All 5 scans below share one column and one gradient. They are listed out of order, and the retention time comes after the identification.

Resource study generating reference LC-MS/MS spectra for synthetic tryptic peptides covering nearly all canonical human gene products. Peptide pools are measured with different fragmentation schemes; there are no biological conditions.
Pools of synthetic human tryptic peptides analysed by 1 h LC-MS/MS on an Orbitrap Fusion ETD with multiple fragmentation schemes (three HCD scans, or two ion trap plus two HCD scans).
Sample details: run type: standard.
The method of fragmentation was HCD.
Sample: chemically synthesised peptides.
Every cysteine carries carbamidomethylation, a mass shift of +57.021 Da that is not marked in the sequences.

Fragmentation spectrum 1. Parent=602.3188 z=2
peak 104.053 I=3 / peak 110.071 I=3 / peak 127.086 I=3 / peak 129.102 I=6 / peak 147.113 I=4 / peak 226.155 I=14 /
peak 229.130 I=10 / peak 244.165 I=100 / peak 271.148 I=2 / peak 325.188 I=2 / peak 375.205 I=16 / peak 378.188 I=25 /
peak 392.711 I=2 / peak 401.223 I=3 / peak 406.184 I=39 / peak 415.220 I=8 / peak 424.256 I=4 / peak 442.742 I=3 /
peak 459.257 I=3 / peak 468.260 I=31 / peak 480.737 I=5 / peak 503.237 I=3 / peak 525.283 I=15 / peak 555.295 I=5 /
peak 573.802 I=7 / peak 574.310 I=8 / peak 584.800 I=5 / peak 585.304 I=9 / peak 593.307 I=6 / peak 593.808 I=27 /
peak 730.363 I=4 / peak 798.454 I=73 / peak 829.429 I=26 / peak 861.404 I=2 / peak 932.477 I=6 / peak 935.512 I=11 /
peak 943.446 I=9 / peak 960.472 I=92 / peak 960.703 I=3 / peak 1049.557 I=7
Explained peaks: 244.165 -> y2, 960.472 -> b9, 798.454 -> y7, 406.184 -> b4, 468.260 -> y8++, 593.808 -> parent-NH3++, 829.429 -> b8, 378.188 -> a4, 375.205 -> y3, 525.283 -> y9++, 226.155 -> y2-H2O, 935.512 -> y8, 585.304 -> y5-NH3, 943.446 -> b9-NH3, 415.220 -> b8++, 1049.557 -> y9, 932.477 -> a9, 593.307 -> parent-H2O++, 129.102 -> y1-H2O, 555.295 -> internal-PVQVM, 480.737 -> b9++, 730.363 -> b7, 424.256 -> internal-PVQV, 147.113 -> y1, 104.053 -> immonium M, 503.237 -> b5, 127.086 -> a2, 110.071 -> immonium H, 325.188 -> internal-PVQ
Peptide call: GPNHPVQVMPK 99%
Recorded at 19.8 min

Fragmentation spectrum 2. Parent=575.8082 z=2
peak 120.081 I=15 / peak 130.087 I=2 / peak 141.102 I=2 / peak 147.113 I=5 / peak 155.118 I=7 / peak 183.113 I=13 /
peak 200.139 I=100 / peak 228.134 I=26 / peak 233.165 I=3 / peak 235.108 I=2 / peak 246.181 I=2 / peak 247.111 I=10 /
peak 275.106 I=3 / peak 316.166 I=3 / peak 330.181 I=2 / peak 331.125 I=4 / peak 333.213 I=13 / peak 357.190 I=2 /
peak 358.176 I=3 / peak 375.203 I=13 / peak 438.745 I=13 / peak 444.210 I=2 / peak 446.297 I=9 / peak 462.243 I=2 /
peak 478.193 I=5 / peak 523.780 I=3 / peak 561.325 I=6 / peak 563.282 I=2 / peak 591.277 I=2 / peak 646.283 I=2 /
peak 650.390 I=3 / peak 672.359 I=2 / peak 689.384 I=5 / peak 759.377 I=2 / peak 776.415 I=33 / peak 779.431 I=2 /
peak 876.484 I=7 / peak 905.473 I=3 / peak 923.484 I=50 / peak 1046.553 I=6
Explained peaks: 200.139 -> a2, 923.484 -> y8, 776.415 -> y7, 228.134 -> b2, 120.081 -> immonium F, 333.213 -> y3, 375.203 -> b3, 446.297 -> y4, 561.325 -> y5, 147.113 -> y1, 689.384 -> y6, 478.193 -> internal-FSQD, 331.125 -> internal-SQD, 905.473 -> y8-H2O, 358.176 -> b3-NH3, 246.181 -> y2, 357.190 -> b3-H2O, 444.210 -> internal-SQDI, 672.359 -> y6-NH3, 235.108 -> internal-FS, 130.087 -> y1-NH3
Peptide call: NLFSQDISVK 99%
Recorded at 38.4 min

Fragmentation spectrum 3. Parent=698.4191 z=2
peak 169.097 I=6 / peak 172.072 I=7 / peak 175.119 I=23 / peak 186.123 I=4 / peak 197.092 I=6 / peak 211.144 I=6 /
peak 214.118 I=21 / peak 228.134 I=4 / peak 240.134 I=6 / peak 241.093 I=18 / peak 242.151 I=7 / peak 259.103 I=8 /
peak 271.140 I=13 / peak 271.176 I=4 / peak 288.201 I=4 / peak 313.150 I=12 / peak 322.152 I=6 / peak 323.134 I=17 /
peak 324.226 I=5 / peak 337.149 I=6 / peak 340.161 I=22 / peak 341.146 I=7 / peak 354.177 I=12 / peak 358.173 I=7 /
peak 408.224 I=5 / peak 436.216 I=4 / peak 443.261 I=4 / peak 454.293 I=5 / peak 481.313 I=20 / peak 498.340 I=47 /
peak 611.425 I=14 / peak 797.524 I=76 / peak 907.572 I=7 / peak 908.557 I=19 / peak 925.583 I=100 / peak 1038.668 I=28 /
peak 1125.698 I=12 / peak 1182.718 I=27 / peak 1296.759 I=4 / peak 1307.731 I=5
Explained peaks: 925.583 -> y8, 797.524 -> y7, 498.340 -> y4, 1038.668 -> y9, 1182.718 -> y11, 175.119 -> y1, 340.161 -> b4-H2O, 214.118 -> b2, 481.313 -> y4-NH3, 908.557 -> y8-NH3, 241.093 -> internal-NGS-H2O, 611.425 -> y5, 271.140 -> b3, 1125.698 -> y10, 259.103 -> internal-NGS, 358.173 -> b4, 242.151 -> internal-IQ, 907.572 -> y8-H2O, 172.072 -> internal-NG, 341.146 -> b4-NH3, 197.092 -> b2-NH3, 211.144 -> internal-LP, 454.293 -> y8-H2O++, 324.226 -> internal-LPL, 288.201 -> y2, 186.123 -> a2, 1296.759 -> y12, 228.134 -> internal-QV, 271.176 -> y2-NH3
Peptide call: VNGSIQVSLPLLR 99%
Recorded at 49.1 min

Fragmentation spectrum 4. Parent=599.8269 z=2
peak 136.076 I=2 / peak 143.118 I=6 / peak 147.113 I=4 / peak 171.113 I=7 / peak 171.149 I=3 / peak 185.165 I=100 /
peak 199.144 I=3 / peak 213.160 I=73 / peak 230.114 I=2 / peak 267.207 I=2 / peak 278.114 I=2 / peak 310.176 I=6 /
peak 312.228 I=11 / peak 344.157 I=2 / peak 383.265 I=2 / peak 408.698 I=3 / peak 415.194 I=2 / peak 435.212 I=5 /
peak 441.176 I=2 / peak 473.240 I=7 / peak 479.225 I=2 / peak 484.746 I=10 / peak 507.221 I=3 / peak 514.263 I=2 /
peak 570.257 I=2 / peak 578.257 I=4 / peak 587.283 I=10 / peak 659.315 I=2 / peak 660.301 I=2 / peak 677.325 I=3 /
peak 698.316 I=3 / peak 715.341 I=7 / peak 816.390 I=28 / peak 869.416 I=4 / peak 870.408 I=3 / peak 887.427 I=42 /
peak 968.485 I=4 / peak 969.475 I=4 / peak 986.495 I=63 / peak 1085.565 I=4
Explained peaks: 185.165 -> a2, 213.160 -> b2, 986.495 -> y8, 887.427 -> y7, 816.390 -> y6, 312.228 -> b3, 484.746 -> y8-H2O++, 587.283 -> y4, 715.341 -> y5, 171.113 -> internal-VA, 473.240 -> y3, 310.176 -> y2, 143.118 -> internal-VA-CO, 435.212 -> y7-H2O++, 968.485 -> y8-H2O, 147.113 -> y1, 869.416 -> y7-H2O, 1085.565 -> y9, 969.475 -> y8-NH3, 171.149 -> internal-VV-CO, 408.698 -> y6++, 698.316 -> y5-NH3, 507.221 -> internal-TQNY, 199.144 -> internal-VV, 870.408 -> y7-NH3, 344.157 -> internal-TQN, 230.114 -> internal-TQ, 415.194 -> internal-ATQN, 570.257 -> y4-NH3, 136.076 -> immonium Y, 383.265 -> b4, 278.114 -> internal-NY, 441.176 -> internal-NYY
Peptide call: LVVATQNYYK 99%
Recorded at 29.2 min

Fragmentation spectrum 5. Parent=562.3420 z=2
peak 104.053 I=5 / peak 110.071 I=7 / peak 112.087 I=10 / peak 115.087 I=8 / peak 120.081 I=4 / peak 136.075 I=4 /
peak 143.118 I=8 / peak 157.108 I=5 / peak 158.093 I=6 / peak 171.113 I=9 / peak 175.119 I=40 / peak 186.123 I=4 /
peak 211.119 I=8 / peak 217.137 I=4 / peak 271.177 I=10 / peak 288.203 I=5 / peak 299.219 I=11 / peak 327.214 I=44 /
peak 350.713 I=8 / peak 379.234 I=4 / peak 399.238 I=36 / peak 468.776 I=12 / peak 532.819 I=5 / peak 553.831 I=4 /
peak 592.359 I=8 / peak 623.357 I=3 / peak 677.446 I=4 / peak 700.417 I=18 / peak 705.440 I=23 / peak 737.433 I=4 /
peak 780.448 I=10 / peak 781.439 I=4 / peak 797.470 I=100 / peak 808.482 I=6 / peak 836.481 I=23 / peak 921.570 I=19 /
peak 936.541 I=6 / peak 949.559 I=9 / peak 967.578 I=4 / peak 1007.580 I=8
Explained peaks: 797.470 -> y7, 327.214 -> b3, 175.119 -> y1, 399.238 -> y7++, 836.481 -> b8, 705.440 -> b7, 921.570 -> a9, 700.417 -> y6, 468.776 -> y8-NH3++, 299.219 -> a3, 112.087 -> immonium R-NH3, 780.448 -> y7-NH3, 271.177 -> y2-NH3, 949.559 -> b9, 171.113 -> b2, 1007.580 -> y9-NH3, 143.118 -> a2, 350.713 -> y6++, 592.359 -> b6, 936.541 -> y8-NH3, 808.482 -> a8, 158.093 -> y1-NH3, 104.053 -> immonium M, 288.203 -> y2, 157.108 -> y1-H2O, 379.234 -> internal-PPAL, 553.831 -> parent-NH3++, 677.446 -> a7, 623.357 -> internal-PPALML
Peptide call: VARPPALMLR 99%
Recorded at 31.8 min